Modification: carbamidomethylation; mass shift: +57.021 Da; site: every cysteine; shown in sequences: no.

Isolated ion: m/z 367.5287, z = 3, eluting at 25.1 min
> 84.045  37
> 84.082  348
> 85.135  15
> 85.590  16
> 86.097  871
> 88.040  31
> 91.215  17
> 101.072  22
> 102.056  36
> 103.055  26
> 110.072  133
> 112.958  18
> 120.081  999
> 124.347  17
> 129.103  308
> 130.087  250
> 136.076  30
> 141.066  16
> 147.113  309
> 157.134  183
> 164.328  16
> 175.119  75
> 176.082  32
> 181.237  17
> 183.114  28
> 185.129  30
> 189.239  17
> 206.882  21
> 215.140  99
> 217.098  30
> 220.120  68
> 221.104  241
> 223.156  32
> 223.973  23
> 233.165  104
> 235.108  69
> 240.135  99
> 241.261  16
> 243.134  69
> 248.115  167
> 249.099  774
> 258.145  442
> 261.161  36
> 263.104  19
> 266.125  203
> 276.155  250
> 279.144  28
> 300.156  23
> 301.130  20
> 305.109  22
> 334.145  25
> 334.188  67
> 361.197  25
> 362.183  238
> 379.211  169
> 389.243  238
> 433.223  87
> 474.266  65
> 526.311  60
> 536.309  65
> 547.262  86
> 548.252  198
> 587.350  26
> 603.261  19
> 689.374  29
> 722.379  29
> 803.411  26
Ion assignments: {"Imm-F": 120.081, "Imm-L/I": 86.097, "b(2)-NH3": 249.099, "y(2)-H2O": 258.145, "Imm-K-NH3": 84.082, "y(1)": 147.113, "y(1)-H2O": 129.103, "y(1)-NH3": 130.087, "y(2)": 276.155, "b(3)-NH3": 362.183, "y(3)": 389.243, "b(2)": 266.125, "b(5)-NH3": 548.252, "int. IA-CO": 157.134, "b(3)": 379.211, "b(2)-H2O": 248.115, "Imm-H": 110.072, "int. FL-CO": 233.165, "int. LE-CO": 215.140, "b(4)-NH3": 433.223, "b(5)-H2O": 547.262, "int. DF-CO": 235.108, "int. LE": 243.134, "y(4)": 536.309, "Imm-E-H2O": 84.045, "Imm-E": 102.056, "int. FL": 261.161, "Imm-D": 88.040, "int. IA": 185.129, "y(6)": 722.379, "b(3)-H2O": 361.197, "int. IAD": 300.156, "a(1)": 101.072, "int. DF": 263.104}
Proposed sequence: QHIADFLEK (very high)
Modifications: none
Formula: C50H77N13O15
Calculated mass: 1099.5662 Da
Matched intensity: 85%
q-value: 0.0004
From protein: Glutamate pyruvate transaminase (SMACR_06144, A0A8S8ZJI5)

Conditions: Sampled organism(s): Sordaria macrospora. Recorded for this sample: genotype: wild type; medium: SWG medium. Proteins were digested with trypsin. Tandem mass spectra were obtained on Q Exactive HF by means of HCD fragmentation.